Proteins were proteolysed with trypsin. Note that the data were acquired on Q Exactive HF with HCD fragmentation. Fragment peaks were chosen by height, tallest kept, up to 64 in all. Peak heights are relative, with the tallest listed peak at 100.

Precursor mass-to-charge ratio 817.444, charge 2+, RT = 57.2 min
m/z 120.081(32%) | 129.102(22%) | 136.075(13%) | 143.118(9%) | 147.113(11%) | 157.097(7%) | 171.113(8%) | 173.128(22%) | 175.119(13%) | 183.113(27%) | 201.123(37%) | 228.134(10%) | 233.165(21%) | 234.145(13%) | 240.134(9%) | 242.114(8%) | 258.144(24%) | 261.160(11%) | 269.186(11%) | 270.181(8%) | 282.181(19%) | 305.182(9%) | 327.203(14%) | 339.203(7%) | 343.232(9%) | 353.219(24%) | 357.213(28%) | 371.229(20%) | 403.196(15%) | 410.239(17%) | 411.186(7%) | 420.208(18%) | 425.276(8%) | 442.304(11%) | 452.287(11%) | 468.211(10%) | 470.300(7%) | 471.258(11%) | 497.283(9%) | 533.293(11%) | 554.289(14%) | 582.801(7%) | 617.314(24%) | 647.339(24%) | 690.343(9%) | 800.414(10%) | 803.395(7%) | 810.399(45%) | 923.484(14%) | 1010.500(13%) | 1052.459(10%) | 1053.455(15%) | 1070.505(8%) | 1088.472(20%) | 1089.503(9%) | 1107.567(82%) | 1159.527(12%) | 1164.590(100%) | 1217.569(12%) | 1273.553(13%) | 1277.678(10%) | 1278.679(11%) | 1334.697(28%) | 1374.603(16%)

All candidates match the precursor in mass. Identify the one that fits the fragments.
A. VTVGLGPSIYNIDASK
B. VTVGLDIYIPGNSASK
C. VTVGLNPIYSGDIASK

Answer: A

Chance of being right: 0.85
Competing matches: VTVGLGPSIYNLDASK [0.15]
Annotated peaks for the leading candidate: 129.102 is y1-H2O, 136.075 is imm Y, 143.118 is internal GL-CO, 147.113 is y1, 157.097 is internal VG, 171.113 is internal GL, 173.128 is a2, 183.113 is b2-H2O, 201.123 is b2, 228.134 is internal NI, 234.145 is y2, 240.134 is internal TVG-H2O, 242.114 is internal GPS, 258.144 is internal TVG, 270.181 is internal VGL, 282.181 is b3-H2O, 305.182 is y3, 327.203 is internal VGLG, 339.203 is b4-H2O, 357.213 is b4, 371.229 is internal TVGL, 420.208 is y4, 442.304 is a5, 452.287 is b5-H2O, 470.300 is b5, 533.293 is y5, 554.289 is y10++, 582.801 is y11++, 647.339 is y6, 810.399 is y7, 923.484 is y8, 1107.567 is y10, 1164.590 is y11, 1277.678 is y12, 1278.679 is y12 M+1, 1334.697 is y13